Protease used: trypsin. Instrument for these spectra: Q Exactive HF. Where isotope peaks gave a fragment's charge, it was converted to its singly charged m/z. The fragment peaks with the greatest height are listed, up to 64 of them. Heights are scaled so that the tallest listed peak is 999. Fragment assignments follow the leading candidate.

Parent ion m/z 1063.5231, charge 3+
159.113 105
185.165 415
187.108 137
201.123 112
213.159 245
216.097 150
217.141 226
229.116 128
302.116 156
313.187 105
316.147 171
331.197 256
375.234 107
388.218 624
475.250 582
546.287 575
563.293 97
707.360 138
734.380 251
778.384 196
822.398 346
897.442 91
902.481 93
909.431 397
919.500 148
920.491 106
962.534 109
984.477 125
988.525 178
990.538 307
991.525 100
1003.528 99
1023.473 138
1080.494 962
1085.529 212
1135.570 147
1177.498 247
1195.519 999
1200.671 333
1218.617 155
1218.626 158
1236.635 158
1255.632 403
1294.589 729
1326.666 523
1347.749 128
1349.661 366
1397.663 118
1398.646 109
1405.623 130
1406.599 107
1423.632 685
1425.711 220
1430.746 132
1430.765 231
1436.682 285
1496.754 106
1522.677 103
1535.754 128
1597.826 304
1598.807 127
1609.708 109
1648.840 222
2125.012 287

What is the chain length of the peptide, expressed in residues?
Residues: 31.

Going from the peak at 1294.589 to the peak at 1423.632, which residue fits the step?
Gap of 129.043 observed, consistent with residue mass 129.043 for glutamate (E).

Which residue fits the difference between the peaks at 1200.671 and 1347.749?
The step is 147.078; phenylalanine (F) has residue mass 147.068 and matches it.

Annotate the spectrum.
| m/z | ion |
|---|---|
| 331.20 | y3 |
| 388.22 | y4 |
| 475.25 | y5 |
| 546.29 | y6 |
| 822.40 | y8 |
| 909.43 | y9 |
| 1023.47 | y10 |
| 1080.49 | y11 |
| 1195.52 | y12 |
| 1294.59 | y13 |
| 1423.63 | y14 |
| 213.16 | b2 |
| 919.50 | b9 |
| 990.54 | b10 |
| 1200.67 | b12 |
| 1347.75 | b13 |
| 313.19 | y3-H2O |
| 1405.62 | y14-H2O |
| 1406.60 | y14-NH3 |
| 1436.68 | y28-NH3++ |
| 1430.77 | b14-H2O |
| 1648.84 | b16-H2O |
| 988.53 | b19-H2O++ |
| 185.17 | a2 |
| 962.53 | a10 |
| 159.11 | internal VS-CO |
| 187.11 | internal VS |
| 201.12 | internal VE-CO |
| 216.10 | internal SQ |
| 229.12 | internal VE |

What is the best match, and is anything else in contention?
LVSQTGPVHAPIFTMSVEVDGNSFEASGPSK (0.99)

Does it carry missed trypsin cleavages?
The peptide contains none.

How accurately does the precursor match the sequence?
theoretical_mz=1063.5238; error=-0.7 ppm.

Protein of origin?
Interleukin enhancer-binding factor 3 (ILF3, Q12906), residues 420 to 450.

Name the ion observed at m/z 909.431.
The peak at m/z 909.431 is y9: the last 9 residues (SFEASGPSK), charge 1+.